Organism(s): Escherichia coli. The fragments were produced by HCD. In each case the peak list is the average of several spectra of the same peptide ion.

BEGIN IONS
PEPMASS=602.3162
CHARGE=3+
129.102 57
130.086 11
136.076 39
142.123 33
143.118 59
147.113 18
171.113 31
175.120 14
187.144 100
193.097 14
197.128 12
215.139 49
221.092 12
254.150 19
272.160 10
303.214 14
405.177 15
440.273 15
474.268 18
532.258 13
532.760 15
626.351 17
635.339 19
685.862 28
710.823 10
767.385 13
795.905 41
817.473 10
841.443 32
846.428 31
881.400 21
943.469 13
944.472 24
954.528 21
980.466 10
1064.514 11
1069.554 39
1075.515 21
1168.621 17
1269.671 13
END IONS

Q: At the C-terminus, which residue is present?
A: Lysine, K.

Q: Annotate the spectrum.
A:
- 147.113: y1 +K
- 303.214: y2 +R
- 440.273: y3 +H
- 626.351: y4 +W
- 841.443: y6 +SQ
- 954.528: y7 +I
- 1069.554: y8 +D
- 1168.621: y9 +V
- 1269.671: y10 +T
- 635.339: y10 2+
- 685.862: y11 2+ +T
- 795.905: y13 2+ +GY
- 846.428: y14 2+ +T
- 215.139: b2 +IT
- 272.160: b3 +G
- 129.102: y1-H2O
- 130.086: y1-NH3
- 197.128: b2-H2O
- 254.150: b3-H2O
- 187.144: a2
- 193.097: internal GY-CO
- 221.092: internal GY
- 136.076: imm Y

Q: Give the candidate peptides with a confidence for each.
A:
1. ITGYTTVDISQWHRK: high